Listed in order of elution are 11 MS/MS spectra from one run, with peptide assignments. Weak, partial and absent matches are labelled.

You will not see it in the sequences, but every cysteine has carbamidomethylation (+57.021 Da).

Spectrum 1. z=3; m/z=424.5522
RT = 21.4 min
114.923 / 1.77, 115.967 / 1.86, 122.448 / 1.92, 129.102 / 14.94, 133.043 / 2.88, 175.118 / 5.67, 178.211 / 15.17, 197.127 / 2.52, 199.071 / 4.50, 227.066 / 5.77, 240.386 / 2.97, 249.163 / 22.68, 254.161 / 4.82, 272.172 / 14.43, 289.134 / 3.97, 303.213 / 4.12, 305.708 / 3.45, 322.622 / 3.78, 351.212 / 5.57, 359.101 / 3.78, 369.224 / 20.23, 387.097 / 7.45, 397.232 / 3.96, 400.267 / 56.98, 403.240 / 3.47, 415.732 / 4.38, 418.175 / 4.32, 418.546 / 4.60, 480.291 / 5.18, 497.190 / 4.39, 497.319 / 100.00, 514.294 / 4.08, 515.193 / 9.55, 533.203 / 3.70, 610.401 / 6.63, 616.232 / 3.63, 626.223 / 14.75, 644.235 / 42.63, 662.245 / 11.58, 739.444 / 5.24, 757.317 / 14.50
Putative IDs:
  LRNLIEPEQC (prob. 30%)
What each peak is:
| m/z | ion |
|---|---|
| 533.203 | y(4) |
| 662.245 | y(5) |
| 497.319 | b(4) |
| 249.163 | b(4)++ |
| 610.401 | b(5) |
| 305.708 | b(5)++ |
| 739.444 | b(6) |
| 515.193 | y(4)-H2O |
| 644.235 | y(5)-H2O |
| 757.317 | y(6)-H2O |
| 480.291 | b(4)-NH3 |
| 418.546 | precursor-H2O+++ |
| 133.043 | imm. C(cam) |

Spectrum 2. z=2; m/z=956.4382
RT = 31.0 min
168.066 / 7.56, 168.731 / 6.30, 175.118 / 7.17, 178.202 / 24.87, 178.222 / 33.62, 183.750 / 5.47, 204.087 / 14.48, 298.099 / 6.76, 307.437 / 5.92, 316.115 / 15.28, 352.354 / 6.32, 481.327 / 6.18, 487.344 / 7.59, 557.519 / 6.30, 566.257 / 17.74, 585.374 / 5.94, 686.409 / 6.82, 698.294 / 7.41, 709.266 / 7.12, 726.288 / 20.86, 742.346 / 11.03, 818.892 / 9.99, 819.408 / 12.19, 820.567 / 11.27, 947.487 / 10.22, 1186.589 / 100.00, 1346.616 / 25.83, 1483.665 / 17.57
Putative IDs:
  DEAIHCPPCSEEKLAR (prob. 90%)
What each peak is:
| m/z | ion |
|---|---|
| 175.118 | y(1) |
| 487.344 | y(4) |
| 1186.589 | y(10) |
| 1346.616 | y(11) |
| 1483.665 | y(12) |
| 742.346 | y(12)++ |
| 316.115 | b(3) |
| 566.257 | b(5) |
| 726.288 | b(6) |
| 298.099 | b(3)-H2O |
| 698.294 | a(6) |

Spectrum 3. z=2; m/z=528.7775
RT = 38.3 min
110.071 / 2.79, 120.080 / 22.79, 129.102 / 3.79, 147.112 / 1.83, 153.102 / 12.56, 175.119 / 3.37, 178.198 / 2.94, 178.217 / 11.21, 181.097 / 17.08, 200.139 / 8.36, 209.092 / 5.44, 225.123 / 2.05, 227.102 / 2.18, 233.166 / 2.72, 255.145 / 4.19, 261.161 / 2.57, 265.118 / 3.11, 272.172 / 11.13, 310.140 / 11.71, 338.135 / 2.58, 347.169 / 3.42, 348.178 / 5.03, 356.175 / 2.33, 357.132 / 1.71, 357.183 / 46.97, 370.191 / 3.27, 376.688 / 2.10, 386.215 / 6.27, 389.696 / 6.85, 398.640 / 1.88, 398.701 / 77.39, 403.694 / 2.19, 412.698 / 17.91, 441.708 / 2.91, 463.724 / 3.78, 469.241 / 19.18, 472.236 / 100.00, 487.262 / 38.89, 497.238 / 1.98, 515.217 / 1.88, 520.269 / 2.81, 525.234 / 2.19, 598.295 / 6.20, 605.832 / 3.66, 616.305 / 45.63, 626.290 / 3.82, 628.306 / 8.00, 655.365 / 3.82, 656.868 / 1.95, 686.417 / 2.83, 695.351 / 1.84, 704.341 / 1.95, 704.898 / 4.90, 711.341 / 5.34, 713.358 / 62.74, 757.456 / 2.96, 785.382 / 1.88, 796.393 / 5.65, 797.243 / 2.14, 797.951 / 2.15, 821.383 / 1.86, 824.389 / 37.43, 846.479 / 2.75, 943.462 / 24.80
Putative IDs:
  IFT(-h2o)PETNPR (prob. 90%)
What each peak is:
| m/z | ion |
|---|---|
| 175.119 | y(1) |
| 272.172 | y(2) |
| 386.215 | y(3) |
| 487.262 | y(4) |
| 616.305 | y(5) |
| 713.358 | y(6) |
| 357.183 | y(6)++ |
| 796.393 | y(7) |
| 398.701 | y(7)++ |
| 943.462 | y(8) |
| 472.236 | y(8)++ |
| 261.161 | b(2) |
| 785.382 | b(7) |
| 255.145 | y(2)-NH3 |
| 598.295 | y(5)-H2O |
| 695.351 | y(6)-H2O |
| 348.178 | y(6)-H2O++ |
| 389.696 | y(7)-H2O++ |
| 463.724 | y(8)-NH3++ |
| 233.166 | a(2) |
| 520.269 | precursor-NH3++ |
| 153.102 | int(T(-h2o)P-CO) |
| 181.097 | int(T(-h2o)P) |
| 209.092 | int(PE-H2O) |
| 227.102 | int(PE) |
| 310.140 | int(T(-h2o)PE) |
| 120.080 | imm. F |

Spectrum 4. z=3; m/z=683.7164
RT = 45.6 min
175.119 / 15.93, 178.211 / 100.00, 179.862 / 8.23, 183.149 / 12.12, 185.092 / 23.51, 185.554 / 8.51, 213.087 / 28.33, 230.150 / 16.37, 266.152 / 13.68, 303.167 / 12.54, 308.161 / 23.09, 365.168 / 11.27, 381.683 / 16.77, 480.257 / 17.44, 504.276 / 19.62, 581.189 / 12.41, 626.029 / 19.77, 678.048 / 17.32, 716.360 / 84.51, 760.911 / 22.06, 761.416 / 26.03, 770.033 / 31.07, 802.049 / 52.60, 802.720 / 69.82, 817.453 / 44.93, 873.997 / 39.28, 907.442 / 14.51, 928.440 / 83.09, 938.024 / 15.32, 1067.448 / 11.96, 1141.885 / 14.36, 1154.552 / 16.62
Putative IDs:
  SSKIIHRIHW(ox)ESASLLR (prob. 35%)
What each peak is:
| m/z | ion |
|---|---|
| 175.119 | y(1) |
| 760.911 | y(12)++ |
| 817.453 | y(13)++ |
| 873.997 | y(14)++ |
| 303.167 | b(3) |
| 938.024 | b(16)++ |
| 480.257 | y(8)-H2O++ |
| 678.048 | precursor-NH3+++ |
| 761.416 | y(12)++ isotope |

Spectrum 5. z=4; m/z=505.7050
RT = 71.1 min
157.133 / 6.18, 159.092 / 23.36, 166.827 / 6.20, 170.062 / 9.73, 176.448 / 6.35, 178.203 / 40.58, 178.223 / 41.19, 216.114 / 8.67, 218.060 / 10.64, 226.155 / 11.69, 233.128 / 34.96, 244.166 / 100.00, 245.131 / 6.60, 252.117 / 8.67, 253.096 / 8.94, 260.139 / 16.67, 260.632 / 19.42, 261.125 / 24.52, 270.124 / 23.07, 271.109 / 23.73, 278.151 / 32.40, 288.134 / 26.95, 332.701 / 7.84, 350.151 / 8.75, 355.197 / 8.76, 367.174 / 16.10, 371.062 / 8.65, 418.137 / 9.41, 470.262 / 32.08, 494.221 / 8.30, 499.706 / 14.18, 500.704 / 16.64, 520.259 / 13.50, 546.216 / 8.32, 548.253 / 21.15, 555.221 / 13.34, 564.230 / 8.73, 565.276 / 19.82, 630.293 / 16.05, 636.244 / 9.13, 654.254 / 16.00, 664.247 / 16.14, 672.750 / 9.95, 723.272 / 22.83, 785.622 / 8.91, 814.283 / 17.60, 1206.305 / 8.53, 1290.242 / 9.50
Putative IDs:
  WTPYQGCEALCCPEPK with an aluminium ion in place of three protons (+23.958 Da) (unlocalised) (prob. 90%)
What each peak is:
| m/z | ion |
|---|---|
| 244.166 | y(2) |
| 494.221 | y(4) |
| 654.254 | y(5) |
| 814.283 | y(6) |
| 499.706 | y(8)++ |
| 564.230 | y(9)++ |
| 672.750 | y(11)++ |
| 288.134 | b(2) |
| 548.253 | b(4) |
| 226.155 | y(2)-H2O |
| 636.244 | y(5)-H2O |
| 555.221 | y(9)-H2O++ |
| 664.247 | y(11)-NH3++ |
| 270.124 | b(2)-H2O |
| 367.174 | b(3)-H2O |
| 260.139 | a(2) |
| 520.259 | a(4) |
| 218.060 | int(GC) |
| 233.128 | int(PY-CO) |
| 261.125 | int(PY) |
| 159.092 | imm. W |

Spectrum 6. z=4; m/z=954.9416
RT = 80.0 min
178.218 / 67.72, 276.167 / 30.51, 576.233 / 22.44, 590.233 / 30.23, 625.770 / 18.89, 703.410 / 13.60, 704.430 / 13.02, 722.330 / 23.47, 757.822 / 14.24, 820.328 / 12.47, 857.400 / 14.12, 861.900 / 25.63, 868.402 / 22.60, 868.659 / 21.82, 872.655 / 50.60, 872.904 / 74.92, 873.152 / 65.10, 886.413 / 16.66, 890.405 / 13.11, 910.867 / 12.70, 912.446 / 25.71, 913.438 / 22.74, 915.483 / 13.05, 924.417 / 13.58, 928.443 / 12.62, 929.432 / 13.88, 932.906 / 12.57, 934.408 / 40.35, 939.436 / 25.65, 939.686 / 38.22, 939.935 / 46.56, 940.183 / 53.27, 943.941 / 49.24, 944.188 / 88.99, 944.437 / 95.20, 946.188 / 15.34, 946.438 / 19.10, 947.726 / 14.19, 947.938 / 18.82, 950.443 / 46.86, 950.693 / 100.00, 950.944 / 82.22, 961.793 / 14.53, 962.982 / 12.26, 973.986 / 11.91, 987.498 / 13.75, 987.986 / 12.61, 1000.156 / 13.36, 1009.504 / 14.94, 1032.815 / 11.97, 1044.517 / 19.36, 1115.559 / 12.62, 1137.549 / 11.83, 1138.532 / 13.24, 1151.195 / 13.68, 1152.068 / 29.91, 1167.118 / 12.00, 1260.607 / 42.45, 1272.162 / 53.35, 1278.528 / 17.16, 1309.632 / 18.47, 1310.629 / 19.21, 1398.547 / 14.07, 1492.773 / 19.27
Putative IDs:
  TLDPERLGQEGVQREDVPPADLSDQVPDTESETR + a calcium ion in place of two protons (+37.947 Da) (site open) (prob. 40%)
What each peak is:
| m/z | ion |
|---|---|
| 276.167 | y(2) |
| 722.330 | y(6) |
| 934.408 | y(8) |
| 757.822 | y(13)++ |
| 872.655 | y(31)++++ |
| 912.446 | b(16)++ |
| 1152.068 | b(21)++ |
| 961.793 | b(26)+++ |
| 820.328 | y(7)-NH3 |
| 950.443 | precursor-H2O++++ |
| 950.693 | precursor-NH3++++ |
| 872.904 | y(31)++++ isotope |
| 873.152 | y(31)++++ 2nd isotope |
| 950.944 | precursor-NH3++++ isotope |

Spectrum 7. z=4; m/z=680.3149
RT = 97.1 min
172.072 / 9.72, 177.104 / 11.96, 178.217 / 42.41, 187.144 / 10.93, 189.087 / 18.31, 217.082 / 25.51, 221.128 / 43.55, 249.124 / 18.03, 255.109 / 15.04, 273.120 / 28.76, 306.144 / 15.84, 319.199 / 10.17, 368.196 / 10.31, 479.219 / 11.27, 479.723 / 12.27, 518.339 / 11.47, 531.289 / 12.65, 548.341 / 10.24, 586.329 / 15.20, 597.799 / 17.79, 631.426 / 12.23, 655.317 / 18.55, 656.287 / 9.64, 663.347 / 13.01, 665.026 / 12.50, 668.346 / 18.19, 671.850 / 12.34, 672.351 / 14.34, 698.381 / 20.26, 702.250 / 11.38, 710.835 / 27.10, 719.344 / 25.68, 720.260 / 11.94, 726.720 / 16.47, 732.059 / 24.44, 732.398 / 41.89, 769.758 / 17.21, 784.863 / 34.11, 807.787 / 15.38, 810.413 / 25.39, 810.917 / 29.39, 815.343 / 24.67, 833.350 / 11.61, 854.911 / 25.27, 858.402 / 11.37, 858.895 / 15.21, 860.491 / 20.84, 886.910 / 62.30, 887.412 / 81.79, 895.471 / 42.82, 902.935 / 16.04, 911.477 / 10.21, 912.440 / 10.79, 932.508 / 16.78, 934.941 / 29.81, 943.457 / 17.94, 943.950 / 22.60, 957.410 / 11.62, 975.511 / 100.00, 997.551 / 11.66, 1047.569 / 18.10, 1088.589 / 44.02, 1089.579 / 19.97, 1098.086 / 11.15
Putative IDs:
  SEAEDTSLLGFMQDYM(ox)QHATKTAK (prob. 90%)
What each peak is:
| m/z | ion |
|---|---|
| 319.199 | y(3) |
| 548.341 | y(5) |
| 597.799 | y(10)++ |
| 655.317 | y(11)++ |
| 719.344 | y(12)++ |
| 784.863 | y(13)++ |
| 858.402 | y(14)++ |
| 886.910 | y(15)++ |
| 943.457 | y(16)++ |
| 217.082 | b(2) |
| 720.260 | b(7) |
| 833.350 | b(8) |
| 710.835 | y(12)-NH3++ |
| 854.911 | y(15)-CH4SO++ |
| 934.941 | y(16)-NH3++ |
| 702.250 | b(7)-H2O |
| 815.343 | b(8)-H2O |
| 189.087 | a(2) |
| 887.412 | y(15)++ isotope |
| 943.950 | y(16)++ isotope |

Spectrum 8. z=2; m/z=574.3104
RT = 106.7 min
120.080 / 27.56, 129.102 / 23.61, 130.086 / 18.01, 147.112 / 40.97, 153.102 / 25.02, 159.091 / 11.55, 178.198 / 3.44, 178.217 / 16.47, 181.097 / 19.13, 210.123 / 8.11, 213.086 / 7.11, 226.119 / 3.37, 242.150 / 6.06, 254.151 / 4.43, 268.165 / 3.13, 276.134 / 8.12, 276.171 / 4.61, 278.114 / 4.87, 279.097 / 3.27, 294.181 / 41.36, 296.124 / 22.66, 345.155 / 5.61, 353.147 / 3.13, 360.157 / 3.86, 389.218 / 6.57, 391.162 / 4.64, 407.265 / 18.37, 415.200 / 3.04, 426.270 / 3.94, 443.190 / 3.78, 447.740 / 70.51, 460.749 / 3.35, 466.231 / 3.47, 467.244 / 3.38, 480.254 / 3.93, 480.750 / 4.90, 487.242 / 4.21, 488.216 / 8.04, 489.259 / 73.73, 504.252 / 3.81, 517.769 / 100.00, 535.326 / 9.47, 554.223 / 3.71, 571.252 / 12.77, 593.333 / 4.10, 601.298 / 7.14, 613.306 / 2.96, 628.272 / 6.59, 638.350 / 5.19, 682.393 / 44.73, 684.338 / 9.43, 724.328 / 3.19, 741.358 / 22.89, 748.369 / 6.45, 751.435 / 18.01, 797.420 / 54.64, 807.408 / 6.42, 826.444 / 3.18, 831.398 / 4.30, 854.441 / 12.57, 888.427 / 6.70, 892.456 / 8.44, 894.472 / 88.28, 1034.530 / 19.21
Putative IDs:
  LGT(-h2o)PDFQLFK (prob. 85%)
What each peak is:
| m/z | ion |
|---|---|
| 147.112 | y(1) |
| 294.181 | y(2) |
| 407.265 | y(3) |
| 535.326 | y(4) |
| 682.393 | y(5) |
| 797.420 | y(6) |
| 894.472 | y(7) |
| 447.740 | y(7)++ |
| 489.259 | y(8)++ |
| 1034.530 | y(9) |
| 517.769 | y(9)++ |
| 254.151 | b(3) |
| 466.231 | b(5) |
| 741.358 | b(7) |
| 854.441 | b(8) |
| 129.102 | y(1)-H2O |
| 130.086 | y(1)-NH3 |
| 276.171 | y(2)-H2O |
| 480.254 | y(8)-H2O++ |
| 480.750 | y(8)-NH3++ |
| 153.102 | b(2)-H2O |
| 724.328 | b(7)-NH3 |
| 826.444 | a(8) |
| 181.097 | int(T(-h2o)P) |
| 213.086 | int(PD) |
| 242.150 | int(QL) |
| 276.134 | int(FQ) |
| 278.114 | int(T(-h2o)PD-H2O) |
| 296.124 | int(T(-h2o)PD) |
| 353.147 | int(GT(-h2o)PD) |
| 360.157 | int(PDF) |
| 389.218 | int(FQL) |
| 391.162 | int(DFQ) |
| 443.190 | int(T(-h2o)PDF) |
| 488.216 | int(PDFQ) |
| 601.298 | int(PDFQL) |
| 748.369 | int(PDFQLF) |
| 120.080 | imm. F |

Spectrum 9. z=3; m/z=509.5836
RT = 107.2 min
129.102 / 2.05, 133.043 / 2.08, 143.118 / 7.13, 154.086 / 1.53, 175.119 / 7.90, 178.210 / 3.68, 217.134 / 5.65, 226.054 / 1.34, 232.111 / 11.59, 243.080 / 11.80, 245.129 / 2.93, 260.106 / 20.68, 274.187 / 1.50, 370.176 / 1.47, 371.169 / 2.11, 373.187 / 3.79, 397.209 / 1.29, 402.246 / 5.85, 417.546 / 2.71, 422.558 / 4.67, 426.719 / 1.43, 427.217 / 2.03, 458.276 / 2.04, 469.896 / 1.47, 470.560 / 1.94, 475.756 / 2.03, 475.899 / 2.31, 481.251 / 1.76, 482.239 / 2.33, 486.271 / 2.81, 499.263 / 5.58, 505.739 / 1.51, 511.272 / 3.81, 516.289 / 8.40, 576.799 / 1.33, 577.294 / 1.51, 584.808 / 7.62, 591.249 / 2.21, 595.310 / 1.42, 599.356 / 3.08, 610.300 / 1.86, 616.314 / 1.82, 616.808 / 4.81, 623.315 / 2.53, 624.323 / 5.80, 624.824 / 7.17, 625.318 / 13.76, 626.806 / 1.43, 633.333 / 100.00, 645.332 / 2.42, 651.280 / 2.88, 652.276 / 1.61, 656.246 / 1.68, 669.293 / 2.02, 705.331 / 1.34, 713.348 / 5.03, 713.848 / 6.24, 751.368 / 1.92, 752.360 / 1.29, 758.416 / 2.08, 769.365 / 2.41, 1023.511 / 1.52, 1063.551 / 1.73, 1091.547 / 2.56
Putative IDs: no reliable match

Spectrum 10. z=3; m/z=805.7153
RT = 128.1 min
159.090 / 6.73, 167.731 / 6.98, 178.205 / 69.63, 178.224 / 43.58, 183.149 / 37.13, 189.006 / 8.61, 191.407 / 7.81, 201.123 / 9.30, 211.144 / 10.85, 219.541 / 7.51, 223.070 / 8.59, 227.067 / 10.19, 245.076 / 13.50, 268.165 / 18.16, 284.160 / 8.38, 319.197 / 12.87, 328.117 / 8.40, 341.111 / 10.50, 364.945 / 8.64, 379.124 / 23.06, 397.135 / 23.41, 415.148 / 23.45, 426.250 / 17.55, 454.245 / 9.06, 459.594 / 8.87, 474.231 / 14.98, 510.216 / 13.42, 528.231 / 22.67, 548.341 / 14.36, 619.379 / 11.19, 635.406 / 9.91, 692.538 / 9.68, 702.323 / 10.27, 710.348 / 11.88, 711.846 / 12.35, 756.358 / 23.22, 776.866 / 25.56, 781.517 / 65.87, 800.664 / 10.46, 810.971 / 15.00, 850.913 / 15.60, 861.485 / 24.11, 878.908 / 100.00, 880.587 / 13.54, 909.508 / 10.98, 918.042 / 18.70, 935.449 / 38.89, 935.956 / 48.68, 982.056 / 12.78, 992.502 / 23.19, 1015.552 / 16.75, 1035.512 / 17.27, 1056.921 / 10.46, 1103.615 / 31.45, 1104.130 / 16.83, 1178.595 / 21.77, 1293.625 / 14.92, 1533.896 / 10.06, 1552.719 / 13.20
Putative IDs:
  EDTSLLGFMQDYMQHATKTAK (prob. 99%)
What each peak is:
| m/z | ion |
|---|---|
| 319.197 | y(3) |
| 548.341 | y(5) |
| 619.379 | y(6) |
| 1178.595 | y(10) |
| 1293.625 | y(11) |
| 1552.719 | y(13) |
| 776.866 | y(13)++ |
| 878.908 | y(15)++ |
| 935.449 | y(16)++ |
| 1035.512 | y(18)++ |
| 245.076 | b(2) |
| 201.123 | y(2)-NH3 |
| 227.067 | b(2)-H2O |
| 328.117 | b(3)-H2O |
| 415.148 | b(4)-H2O |
| 528.231 | b(5)-H2O |
| 935.956 | y(16)++ isotope |

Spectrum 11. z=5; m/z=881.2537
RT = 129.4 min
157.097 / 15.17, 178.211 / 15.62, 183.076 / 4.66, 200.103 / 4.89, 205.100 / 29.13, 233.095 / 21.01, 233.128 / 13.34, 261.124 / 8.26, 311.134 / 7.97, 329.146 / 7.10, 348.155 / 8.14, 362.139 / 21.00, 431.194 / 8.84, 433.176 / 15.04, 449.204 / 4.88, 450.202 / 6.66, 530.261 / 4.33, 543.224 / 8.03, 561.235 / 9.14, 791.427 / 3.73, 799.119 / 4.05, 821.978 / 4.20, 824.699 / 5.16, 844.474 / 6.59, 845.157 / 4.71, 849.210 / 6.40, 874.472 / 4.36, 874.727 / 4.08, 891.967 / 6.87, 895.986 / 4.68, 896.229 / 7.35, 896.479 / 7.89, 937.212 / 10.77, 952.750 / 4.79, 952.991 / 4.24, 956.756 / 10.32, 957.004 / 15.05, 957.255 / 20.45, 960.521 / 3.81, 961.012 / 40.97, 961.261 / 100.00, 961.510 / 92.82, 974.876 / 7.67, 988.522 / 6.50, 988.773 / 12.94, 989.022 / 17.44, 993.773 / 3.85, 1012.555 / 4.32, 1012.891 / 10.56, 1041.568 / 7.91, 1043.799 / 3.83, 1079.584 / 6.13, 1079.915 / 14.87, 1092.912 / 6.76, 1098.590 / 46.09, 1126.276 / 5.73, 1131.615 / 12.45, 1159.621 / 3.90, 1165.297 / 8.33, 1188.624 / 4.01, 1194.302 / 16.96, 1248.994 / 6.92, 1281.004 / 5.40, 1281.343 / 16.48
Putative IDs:
  TMEAQPYSTVGNSNNYLHLSVPRAELRPGETLNVNFLLR picked at isotope +1 (prob. 80%)
What each peak is:
| m/z | ion |
|---|---|
| 844.474 | y(22)+++ |
| 1012.555 | y(26)+++ |
| 1041.568 | y(27)+++ |
| 1079.584 | y(28)+++ |
| 1098.590 | y(29)+++ |
| 1131.615 | y(30)+++ |
| 1165.297 | y(31)+++ |
| 1194.302 | y(32)+++ |
| 1281.004 | y(34)+++ |
| 233.095 | b(2) |
| 362.139 | b(3) |
| 433.176 | b(4) |
| 561.235 | b(5) |
| 543.224 | b(5)-H2O |
| 205.100 | a(2) |
| 311.134 | int(EAQ-H2O) |
| 329.146 | int(EAQ) |
| 348.155 | int(PYS) |
| 449.204 | int(PYST) |
| 1012.891 | y(26)+++ isotope |
| 1079.915 | y(28)+++ isotope |
| 1281.343 | y(34)+++ isotope |

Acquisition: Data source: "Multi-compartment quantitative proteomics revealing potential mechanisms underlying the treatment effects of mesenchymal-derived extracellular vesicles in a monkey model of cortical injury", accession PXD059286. The sample was taken from Macaca mulatta. Sample conditions: material: depleted plasma; health: cortical injury of primary motor cortex; time: 14 days after injury (before second infusion). Digest: trypsin. The instrument was Orbitrap Fusion Lumos, and the fragmentation method was HCD.